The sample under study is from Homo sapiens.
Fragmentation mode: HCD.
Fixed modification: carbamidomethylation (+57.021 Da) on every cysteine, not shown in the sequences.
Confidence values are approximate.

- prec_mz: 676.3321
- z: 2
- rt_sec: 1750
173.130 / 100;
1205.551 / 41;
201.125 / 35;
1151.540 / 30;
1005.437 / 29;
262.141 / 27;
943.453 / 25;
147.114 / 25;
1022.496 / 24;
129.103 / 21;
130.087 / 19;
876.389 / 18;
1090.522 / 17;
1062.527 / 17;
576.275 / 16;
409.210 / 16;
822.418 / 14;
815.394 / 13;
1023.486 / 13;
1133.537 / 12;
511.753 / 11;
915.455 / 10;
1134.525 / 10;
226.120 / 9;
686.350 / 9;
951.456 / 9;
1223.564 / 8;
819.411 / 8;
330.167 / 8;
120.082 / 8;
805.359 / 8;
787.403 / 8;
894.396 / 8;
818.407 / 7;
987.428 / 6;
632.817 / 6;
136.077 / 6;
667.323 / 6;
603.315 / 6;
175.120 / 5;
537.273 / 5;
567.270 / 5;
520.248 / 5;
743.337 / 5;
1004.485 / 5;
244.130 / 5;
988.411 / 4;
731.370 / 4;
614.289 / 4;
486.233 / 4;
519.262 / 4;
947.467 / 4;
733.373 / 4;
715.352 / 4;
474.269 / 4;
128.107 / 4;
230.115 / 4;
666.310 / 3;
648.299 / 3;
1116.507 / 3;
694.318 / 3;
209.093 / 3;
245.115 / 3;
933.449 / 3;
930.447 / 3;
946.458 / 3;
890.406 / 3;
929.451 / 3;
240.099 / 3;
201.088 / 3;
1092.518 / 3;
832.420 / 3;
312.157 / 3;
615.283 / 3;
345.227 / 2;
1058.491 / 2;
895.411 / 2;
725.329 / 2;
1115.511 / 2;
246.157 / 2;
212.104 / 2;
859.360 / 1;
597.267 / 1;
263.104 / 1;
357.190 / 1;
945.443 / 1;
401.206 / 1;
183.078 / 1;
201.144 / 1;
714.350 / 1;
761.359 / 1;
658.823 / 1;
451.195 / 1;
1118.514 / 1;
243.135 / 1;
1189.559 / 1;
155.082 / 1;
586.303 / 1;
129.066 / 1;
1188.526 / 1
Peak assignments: 147.114: y1; 262.141: y2; 409.210: y3; 537.273: y4; 666.310: y5; 822.418: y6; 951.456: y7; 1022.496: y8; 511.753: y8++; 1151.540: y9; 576.275: y9++; 632.817: y10++; 201.125: b2; 330.167: b3; 401.206: b4; 686.350: b6; 815.394: b7; 943.453: b8; 1090.522: b9; 1205.551: b10; 129.103: y1-H2O; 130.087: y1-NH3; 244.130: y2-H2O; 245.115: y2-NH3; 519.262: y4-H2O; 520.248: y4-NH3; 648.299: y5-H2O; 933.449: y7-H2O; 1004.485: y8-H2O; 1133.537: y9-H2O; 567.270: y9-H2O++; 312.157: b3-H2O; 1188.526: b10-NH3; 173.130: a2; 787.403: a7; 915.455: a8; 1062.527: a9; 667.323: parent-H2O++; 183.078: int(EA-H2O); 201.088: int(EA); 243.135: int(LE); 263.104: int(FD); 357.190: int(AER); 486.233: int(EAER); 120.082: imm(F)
Best match: SLEAEREQFDK (confident, 99%)
Elemental formula: C57H90N16O22 | Calculated mass: 1350.6416 Da | Share of listed intensity explained: 71% | Bonds covered: 10 of 10 | Protein: Huntingtin-interacting protein 1-related protein (HIP1R, O75146) | Position in protein: 19-29 | Organism: Homo sapiens | Residues the ladder does not order: none